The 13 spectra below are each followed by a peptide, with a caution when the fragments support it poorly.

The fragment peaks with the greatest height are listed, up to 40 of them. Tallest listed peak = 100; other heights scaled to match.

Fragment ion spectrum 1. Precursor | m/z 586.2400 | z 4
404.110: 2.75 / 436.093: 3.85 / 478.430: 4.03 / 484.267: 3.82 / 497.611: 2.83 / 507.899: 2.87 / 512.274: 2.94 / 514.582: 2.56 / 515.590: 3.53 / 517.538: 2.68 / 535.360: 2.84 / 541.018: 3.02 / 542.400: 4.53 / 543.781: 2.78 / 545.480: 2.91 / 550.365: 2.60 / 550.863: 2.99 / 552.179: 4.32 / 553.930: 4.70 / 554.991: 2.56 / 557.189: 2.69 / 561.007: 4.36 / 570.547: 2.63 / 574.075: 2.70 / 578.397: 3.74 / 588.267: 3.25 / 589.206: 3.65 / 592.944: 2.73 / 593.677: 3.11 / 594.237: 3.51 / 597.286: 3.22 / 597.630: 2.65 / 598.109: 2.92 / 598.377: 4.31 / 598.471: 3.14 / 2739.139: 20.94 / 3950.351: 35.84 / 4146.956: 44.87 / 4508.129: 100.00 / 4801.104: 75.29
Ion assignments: none
Top candidate: not identified

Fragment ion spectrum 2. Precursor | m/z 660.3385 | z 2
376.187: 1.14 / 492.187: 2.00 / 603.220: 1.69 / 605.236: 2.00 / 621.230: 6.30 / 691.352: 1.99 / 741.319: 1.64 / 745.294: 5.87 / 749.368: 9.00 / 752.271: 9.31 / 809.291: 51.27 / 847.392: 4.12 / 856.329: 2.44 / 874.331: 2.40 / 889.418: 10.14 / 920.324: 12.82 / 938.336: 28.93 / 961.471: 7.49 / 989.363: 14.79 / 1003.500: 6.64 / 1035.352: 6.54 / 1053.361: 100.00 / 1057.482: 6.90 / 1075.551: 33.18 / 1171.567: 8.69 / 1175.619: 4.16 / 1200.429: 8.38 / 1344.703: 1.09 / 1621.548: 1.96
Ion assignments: none
Top candidate: unassigned

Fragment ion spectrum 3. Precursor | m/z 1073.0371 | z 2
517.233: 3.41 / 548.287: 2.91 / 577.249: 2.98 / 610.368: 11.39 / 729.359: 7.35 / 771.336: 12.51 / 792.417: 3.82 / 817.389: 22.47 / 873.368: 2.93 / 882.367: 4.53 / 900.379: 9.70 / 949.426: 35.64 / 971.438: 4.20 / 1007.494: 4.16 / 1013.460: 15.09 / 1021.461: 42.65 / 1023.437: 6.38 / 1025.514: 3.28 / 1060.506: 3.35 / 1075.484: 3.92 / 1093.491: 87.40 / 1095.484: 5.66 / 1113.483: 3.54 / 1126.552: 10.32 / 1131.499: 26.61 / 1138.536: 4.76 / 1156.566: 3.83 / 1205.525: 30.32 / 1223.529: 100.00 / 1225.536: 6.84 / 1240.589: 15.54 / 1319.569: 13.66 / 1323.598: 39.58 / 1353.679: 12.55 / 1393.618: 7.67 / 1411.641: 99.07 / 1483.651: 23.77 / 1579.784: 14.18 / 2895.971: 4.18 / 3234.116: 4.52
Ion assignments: 771.336: y6, 900.379: y7 +E, 1013.460: y8 +L, 1126.552: y9 +L, 1240.589: y10 +N, 1353.679: y11 +L, 1579.784: y13 +PE, 882.367: y7-H2O, 548.287: b5-H2O
Top candidate: FGTIFPELNLLESEMYNK (90%)
Matched intensity: 14%; Bond coverage: 7 of 17

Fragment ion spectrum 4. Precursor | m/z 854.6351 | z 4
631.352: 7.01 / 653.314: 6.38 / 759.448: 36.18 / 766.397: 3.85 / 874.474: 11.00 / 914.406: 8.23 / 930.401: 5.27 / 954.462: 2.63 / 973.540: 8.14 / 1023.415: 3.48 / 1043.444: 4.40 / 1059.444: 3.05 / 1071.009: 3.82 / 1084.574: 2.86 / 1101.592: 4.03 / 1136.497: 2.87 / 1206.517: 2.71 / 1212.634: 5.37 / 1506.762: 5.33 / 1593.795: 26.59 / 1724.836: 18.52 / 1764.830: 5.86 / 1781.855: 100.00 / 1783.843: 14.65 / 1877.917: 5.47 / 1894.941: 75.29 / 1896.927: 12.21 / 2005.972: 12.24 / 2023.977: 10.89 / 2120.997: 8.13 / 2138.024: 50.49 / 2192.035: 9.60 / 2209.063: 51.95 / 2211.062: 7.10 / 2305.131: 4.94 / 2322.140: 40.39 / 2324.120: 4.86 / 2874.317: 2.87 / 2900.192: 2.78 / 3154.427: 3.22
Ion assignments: 914.406: y7, 1043.444: y8 +E, 1206.517: y9 +Y, 930.401: b25(3+), 2192.035: b21-H2O
Top candidate: LLHDGM(+15.99)PSTEENLKDAAAGENYEWTDMYAK (55%)

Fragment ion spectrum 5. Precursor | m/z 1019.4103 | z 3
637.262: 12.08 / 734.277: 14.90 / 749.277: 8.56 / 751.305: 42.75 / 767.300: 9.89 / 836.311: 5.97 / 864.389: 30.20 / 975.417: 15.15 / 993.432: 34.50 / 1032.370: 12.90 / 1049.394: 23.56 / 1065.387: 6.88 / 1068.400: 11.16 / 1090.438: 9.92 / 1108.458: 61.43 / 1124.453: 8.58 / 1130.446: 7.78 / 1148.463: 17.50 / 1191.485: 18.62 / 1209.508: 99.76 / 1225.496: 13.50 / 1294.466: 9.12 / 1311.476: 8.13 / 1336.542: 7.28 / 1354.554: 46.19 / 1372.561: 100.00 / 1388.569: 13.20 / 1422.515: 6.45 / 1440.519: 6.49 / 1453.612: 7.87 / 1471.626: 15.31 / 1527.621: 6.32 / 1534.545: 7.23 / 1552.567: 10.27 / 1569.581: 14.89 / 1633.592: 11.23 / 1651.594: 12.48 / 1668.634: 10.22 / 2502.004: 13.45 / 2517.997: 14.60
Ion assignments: 637.262: y5, 751.305: y6 +N, 864.389: y7 +I, 993.432: y8 +E, 1108.458: y9 +D, 1209.508: y10 +T, 1372.561: y11 +Y, 1471.626: y12 +V, 749.277: b6, 836.311: b7 +S, 734.277: y6-NH3, 975.417: y8-H2O, 1090.438: y9-H2O, 1354.554: y11-H2O
Top candidate: MMNQPM(+15.99)STM(+15.99)NEEEVYTDEINSEDMR (30%); alternatively M(+15.99)MNQPMSTM(+15.99)NEEEVYTDEINSEDMR (30%); alternatively MM(+15.99)NQPMSTM(+15.99)NEEEVYTDEINSEDMR (25%)

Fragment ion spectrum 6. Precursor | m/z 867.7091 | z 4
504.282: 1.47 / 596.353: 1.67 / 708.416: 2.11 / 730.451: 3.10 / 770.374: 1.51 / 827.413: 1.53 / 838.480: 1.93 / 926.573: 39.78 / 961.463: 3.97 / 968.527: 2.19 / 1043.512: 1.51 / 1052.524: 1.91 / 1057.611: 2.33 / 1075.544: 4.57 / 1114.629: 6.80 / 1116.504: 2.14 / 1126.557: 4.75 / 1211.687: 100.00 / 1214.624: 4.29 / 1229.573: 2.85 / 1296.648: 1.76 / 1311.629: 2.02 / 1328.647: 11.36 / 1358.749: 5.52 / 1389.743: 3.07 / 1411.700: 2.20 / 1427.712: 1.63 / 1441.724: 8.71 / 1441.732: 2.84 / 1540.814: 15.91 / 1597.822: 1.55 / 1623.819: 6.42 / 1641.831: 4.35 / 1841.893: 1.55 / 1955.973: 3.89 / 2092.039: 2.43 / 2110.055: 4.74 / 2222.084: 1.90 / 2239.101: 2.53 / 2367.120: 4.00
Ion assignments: 504.282: y4, 730.451: y6 +IL, 926.573: y8 +PV, 1057.611: y9 +M, 1114.629: y10 +G, 1211.687: y11 +P, 1358.749: y12 +F, 1328.647: b12, 1441.724: b13 +I, 1540.814: b14 +V, 1641.831: b15 +T, 2110.055: b19, 1311.629: b12-NH3, 1623.819: b15-H2O, 2092.039: b19-H2O, 2239.101: b20-H2O
Top candidate: IVDALQTSDRDNIVTPANWFPGMPVILPYPK (90%)
Matched intensity: 78%; Bond coverage: 11 of 30

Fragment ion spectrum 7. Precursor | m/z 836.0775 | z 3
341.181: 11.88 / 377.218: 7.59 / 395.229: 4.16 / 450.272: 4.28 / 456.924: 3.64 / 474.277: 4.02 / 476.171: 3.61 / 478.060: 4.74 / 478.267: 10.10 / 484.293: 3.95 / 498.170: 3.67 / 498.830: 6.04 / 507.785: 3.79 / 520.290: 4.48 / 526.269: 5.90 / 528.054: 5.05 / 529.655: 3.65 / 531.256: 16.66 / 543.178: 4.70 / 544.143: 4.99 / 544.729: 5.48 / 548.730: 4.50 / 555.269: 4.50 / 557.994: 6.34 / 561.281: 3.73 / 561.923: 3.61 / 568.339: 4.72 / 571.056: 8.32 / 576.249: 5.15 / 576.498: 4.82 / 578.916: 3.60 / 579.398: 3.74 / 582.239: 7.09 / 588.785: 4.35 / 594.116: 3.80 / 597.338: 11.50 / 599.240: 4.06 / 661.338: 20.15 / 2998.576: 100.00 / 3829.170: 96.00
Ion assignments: none
Top candidate: no reliable match

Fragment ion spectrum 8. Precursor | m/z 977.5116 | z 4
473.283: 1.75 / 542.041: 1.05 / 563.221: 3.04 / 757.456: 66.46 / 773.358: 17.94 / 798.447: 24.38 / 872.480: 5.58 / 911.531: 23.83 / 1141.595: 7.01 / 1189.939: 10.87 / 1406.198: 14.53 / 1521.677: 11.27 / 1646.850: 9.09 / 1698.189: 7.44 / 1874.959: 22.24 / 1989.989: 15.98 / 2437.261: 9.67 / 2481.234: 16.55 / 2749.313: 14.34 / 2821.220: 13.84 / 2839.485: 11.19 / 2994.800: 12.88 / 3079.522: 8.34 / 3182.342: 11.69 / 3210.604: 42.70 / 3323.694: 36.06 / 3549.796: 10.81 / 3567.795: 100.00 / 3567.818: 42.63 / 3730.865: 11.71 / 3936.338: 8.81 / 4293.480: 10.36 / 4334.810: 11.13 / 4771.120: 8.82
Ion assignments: 473.283: y4, 798.447: y7 +PID, 911.531: y8 +I, 563.221: b5, 773.358: b7 +PI
Top candidate: (-17.03)-QGEHQPIKVENQVMIIYAVINNHLEDIPIDNIAR (60%)

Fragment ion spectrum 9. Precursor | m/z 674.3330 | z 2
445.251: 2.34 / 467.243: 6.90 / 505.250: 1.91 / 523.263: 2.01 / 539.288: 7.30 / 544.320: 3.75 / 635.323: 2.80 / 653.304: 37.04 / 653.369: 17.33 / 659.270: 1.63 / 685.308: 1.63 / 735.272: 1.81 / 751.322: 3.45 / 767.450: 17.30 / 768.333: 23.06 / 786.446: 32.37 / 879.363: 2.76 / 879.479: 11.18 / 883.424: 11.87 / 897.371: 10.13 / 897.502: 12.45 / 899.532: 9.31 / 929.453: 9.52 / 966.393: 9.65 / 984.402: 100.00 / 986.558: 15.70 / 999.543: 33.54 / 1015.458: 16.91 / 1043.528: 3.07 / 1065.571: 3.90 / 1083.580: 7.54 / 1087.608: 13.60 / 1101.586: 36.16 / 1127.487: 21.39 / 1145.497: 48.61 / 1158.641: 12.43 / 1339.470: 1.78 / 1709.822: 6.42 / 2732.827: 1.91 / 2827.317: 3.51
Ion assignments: 986.558: y8, 1101.586: y9 +D, 1083.580: y9-H2O
Top candidate: DMDKEEIIAQR (50%)

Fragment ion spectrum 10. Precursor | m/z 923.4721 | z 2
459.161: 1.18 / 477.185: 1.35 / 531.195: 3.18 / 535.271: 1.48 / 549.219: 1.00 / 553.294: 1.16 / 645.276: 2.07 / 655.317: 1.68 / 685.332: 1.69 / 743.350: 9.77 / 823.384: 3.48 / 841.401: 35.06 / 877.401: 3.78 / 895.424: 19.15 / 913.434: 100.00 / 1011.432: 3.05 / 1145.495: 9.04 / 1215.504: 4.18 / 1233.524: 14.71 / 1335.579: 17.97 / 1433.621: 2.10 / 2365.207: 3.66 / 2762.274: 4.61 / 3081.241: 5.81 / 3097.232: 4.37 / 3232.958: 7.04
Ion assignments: none
Top candidate: none found

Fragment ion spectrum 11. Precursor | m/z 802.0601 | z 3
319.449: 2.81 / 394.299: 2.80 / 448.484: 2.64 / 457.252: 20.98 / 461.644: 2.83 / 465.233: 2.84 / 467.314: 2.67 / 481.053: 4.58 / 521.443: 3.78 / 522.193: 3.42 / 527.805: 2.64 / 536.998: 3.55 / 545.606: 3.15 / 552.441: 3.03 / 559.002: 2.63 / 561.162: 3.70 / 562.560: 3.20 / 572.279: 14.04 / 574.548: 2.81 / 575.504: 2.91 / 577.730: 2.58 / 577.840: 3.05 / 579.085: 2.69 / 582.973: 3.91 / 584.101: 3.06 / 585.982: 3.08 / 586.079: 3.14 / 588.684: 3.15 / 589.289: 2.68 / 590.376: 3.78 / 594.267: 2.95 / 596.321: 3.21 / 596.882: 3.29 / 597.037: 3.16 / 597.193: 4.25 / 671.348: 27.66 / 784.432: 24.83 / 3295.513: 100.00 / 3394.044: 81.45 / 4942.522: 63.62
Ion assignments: 457.252: y4, 572.279: y5 +D, 671.348: y6 +V, 784.432: y7 +L
Top candidate: HSQMEDTFSIIM(+15.99)LALVDGQPR (50%); alternatively HSQM(+15.99)EDTFSIIMLALVDGQPR (5%)

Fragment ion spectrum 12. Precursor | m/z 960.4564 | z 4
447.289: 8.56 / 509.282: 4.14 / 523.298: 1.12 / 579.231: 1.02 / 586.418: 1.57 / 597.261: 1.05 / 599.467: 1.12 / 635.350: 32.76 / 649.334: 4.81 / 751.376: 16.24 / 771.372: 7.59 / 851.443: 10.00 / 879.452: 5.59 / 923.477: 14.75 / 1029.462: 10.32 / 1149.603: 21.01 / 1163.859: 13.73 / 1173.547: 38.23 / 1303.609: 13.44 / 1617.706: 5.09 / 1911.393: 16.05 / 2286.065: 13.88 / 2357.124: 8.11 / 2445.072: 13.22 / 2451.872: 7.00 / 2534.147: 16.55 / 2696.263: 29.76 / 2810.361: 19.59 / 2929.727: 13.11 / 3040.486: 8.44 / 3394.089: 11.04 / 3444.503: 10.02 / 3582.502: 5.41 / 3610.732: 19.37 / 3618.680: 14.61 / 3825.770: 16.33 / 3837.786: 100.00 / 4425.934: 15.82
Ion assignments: none
Top candidate: unidentified

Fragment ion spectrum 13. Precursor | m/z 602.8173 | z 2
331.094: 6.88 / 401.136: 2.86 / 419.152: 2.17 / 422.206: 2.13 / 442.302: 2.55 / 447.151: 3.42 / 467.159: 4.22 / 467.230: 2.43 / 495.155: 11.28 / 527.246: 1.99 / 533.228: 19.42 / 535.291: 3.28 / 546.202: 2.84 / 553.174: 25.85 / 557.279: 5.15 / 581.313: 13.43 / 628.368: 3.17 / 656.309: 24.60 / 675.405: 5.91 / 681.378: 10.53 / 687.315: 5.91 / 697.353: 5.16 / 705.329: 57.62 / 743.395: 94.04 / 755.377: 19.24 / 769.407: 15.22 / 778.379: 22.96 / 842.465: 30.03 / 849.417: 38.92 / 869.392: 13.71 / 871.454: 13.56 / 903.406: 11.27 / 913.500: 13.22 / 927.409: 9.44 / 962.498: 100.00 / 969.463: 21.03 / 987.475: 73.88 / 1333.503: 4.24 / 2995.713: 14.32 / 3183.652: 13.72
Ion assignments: none
Top candidate: unidentified

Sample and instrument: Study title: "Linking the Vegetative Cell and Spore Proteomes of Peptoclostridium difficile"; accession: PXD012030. Sample organism: Clostridioides difficile 630. The study compares the proteomes of Peptoclostridium difficile vegetative cells and spores. 15N-labelled vegetative cells are mixed with unlabelled spores for relative quantification of proteins shared or specific to each cell form. Bead-beating lysis, reduction/alkylation, Lys-C/trypsin digestion, C18 desalting, ZIC-HILIC fractionation into 10 fractions; nanoLC C18 (120 min gradient) on Apex Ultra 7 T FT-ICR, data-dependent MS/MS; 15N metabolic labelling of vegetative cells. Sample details: strain: 630; method: 15N metabolic labelling; ZIC-HILIC fractionation; nanoLC FT-ICR MS/MS. The enzyme used for digestion was trypsin.